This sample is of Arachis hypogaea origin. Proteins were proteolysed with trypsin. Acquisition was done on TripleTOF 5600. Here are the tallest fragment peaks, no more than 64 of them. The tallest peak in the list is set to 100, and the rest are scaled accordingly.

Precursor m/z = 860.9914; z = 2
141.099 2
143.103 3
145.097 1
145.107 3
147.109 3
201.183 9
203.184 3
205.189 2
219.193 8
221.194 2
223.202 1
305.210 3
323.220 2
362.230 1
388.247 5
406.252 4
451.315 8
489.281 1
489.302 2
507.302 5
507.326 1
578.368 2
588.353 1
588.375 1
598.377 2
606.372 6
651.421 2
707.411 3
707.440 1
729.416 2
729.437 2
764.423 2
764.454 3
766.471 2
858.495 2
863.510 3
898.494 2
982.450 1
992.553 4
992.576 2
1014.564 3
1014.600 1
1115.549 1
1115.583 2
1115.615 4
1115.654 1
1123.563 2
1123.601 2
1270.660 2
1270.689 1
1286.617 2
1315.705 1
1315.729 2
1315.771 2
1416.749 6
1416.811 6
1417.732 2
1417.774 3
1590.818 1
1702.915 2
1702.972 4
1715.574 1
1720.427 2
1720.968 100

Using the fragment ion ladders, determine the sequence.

At charge 2+, a precursor m/z of 860.9914 gives a neutral mass of 1719.968 Da.

Starting from water plus a proton (19.018), the y series reads from the C-terminus:
y1 451.315: +432.297 = K(+304.21)
y2 598.377: +147.062 = F
y3 729.437: +131.060 = M
y? 1014.564: +285.127 = a gap that may be E + R (this step gives no order)
y? 1115.615: +101.051 = T
y? 1315.729: +200.114 = a gap that may be L/I + S, or T + V (this step gives no order)
MH+ exceeds the last y ion by 405.25, corresponding to T with the terminal +304.21

b fragments, read from the N-terminus, starting with one proton (1.007):
b2 507.302: +506.295 = a gap that may be A + M, or T + T, after taking off the terminal +304.21 (this step gives no order)
b3 606.372: +99.070 = V
b4 707.411: +101.039 = T
b? 863.510: +156.099 = a gap that may be R, or G + V (this step gives no order)
b? 992.553: +129.043 = E
b? 1123.601: +131.048 = M
b? 1270.660: +147.059 = F
Mass difference, last b ion to MH+ minus H2O: 432.30 = K(+304.21)

Joining the ladders at b 507.302 and y 1315.729: 101.05 = T

What the steps support is [+304.2054]-TTVT[156.099]EMFK[+304.2054]; they leave the rest open.

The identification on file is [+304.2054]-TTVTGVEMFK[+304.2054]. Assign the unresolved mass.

156.099 = GV (calculated 156.090)
The whole peptide comes to 1719.969 Da, against 1719.968 measured.

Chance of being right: 99%
Explained peaks:
| m/z | ion |
|---|---|
| 451.315 | y1 |
| 598.377 | y2 |
| 729.437 | y3 |
| 1014.564 | y6 |
| 1115.615 | y7 |
| 1315.729 | y9 |
| 507.302 | b2 |
| 606.372 | b3 |
| 707.411 | b4 |
| 764.454 | b5 |
| 863.510 | b6 |
| 992.553 | b7 |
| 1123.601 | b8 |
| 1270.660 | b9 |
| 489.302 | b2-H2O |
| 588.375 | b3-H2O |
| 1720.968 | prec |
| 305.210 | whole tag |